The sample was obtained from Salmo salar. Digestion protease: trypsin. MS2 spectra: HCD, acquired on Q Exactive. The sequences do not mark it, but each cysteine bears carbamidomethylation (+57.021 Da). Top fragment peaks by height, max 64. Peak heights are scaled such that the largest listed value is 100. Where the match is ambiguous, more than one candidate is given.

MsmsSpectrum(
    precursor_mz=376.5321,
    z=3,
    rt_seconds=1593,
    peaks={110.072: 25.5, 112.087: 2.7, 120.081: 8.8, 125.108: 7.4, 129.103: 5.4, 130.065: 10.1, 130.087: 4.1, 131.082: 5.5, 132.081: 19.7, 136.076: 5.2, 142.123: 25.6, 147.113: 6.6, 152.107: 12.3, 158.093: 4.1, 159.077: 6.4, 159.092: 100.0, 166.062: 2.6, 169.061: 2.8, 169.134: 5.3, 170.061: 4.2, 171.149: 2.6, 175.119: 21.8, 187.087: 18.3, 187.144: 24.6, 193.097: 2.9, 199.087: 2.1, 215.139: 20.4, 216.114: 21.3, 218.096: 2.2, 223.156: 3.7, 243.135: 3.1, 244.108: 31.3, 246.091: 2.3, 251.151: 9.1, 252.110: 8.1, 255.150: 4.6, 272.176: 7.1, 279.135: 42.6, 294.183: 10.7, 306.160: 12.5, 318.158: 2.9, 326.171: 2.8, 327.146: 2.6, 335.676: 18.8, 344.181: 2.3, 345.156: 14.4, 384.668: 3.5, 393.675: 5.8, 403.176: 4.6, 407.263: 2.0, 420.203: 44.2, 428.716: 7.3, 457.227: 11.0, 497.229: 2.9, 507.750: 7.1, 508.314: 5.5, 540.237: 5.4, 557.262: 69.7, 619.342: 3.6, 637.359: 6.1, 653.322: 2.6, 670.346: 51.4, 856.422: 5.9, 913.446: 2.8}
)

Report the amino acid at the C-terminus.
Arginine, symbol R.

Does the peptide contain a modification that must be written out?
No, there is none to report.

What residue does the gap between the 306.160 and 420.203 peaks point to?
It works out to 114.043, which fits asparagine (N) (residue mass 114.043).

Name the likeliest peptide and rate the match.
LTGWLHNMR (firm, 99%)

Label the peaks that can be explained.
110.072 [imm H], 112.087 [imm R-NH3], 131.082 [int. TG-CO], 158.093 [y1-NH3], 159.077 [int. TG], 159.092 [imm W], 175.119 [y1], 187.144 [a2], 215.139 [b2], 216.114 [int. GW-CO], 218.096 [int. NM-CO], 223.156 [int. LH-CO], 244.108 [int. GW], 246.091 [int. NM], 251.151 [int. LH], 252.110 [int. HN], 279.135 [y4++], 306.160 [y2], 327.146 [int. TGW-H2O], 335.676 [y5++], 345.156 [int. TGW], 403.176 [y3-NH3], 420.203 [y3], 428.716 [y6++], 457.227 [y7++], 507.750 [y8++], 540.237 [y4-NH3], 557.262 [y4], 653.322 [y5-NH3], 670.346 [y5], 856.422 [y6], 913.446 [y7]

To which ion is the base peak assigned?
m/z 159.092 is assigned as imm W, that is, the immonium ion of tryptophan.

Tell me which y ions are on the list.
y1, y2, y3, y4, y5, y6, y7 and y8.

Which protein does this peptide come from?
Antithrombin-III (antithrombin, Q9PTA8), residues 324 to 332.